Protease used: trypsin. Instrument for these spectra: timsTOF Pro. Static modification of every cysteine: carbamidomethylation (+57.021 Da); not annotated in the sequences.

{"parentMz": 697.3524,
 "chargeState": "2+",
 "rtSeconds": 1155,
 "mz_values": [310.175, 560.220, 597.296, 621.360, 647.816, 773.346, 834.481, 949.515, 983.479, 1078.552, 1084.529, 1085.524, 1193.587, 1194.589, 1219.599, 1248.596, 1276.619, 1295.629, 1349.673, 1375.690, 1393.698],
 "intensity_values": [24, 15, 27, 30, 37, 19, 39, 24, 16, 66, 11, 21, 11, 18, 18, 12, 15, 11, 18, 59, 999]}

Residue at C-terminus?
It is lysine (K).

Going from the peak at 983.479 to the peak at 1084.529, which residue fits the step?
They sit 101.050 apart, and that matches threonine (T) (residue mass 101.048).

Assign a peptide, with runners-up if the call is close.
VTDEDGRPLTYK (high)

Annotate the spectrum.
310.175	y2
621.360	y5
834.481	y7
949.515	y8
1078.552	y9
1193.587	y10
597.296	y10^2
647.816	y11^2
560.220	b5
773.346	b7
983.479	b9
1084.529	b10
1276.619	y11-H2O
1393.698	parent

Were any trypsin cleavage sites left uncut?
No.

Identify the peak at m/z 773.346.
Ion b7 is the peak at m/z 773.346: the first 7 residues (VTDEDGR), charge 1+.

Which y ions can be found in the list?
y2, y5, y7, y8, y9, y10 and y11.